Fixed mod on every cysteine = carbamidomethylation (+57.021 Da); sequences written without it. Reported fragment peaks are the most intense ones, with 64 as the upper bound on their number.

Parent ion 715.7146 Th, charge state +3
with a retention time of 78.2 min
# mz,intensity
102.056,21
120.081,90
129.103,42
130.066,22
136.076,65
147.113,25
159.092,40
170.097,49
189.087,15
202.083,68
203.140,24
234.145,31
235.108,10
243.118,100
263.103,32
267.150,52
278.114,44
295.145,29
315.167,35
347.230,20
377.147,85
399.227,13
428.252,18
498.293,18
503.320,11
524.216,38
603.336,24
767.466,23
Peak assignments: y1 +K (147.113), y2 +S (234.145), y3 +I (347.230), y5 +GV (503.320), b2 +SN (202.083), b3 +L (315.167), b4 +I (428.252), y1-H2O (129.103), immonium E (102.056), immonium W (159.092)
Interpretation: SNLIQQWLSEQSDLGVISK, fairly confident, 90%
PTMs: none | Precursor error: +4.9 ppm | Intensity explained: 30% | Measured neutral mass: 2144.122 Da

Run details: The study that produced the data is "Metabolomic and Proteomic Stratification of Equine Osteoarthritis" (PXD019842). Source organism: Equus caballus. Recorded for this sample: material: synovial fluid; extract: ProteoMiner depleted. The protease here was trypsin. Analysis was carried out on Q Exactive.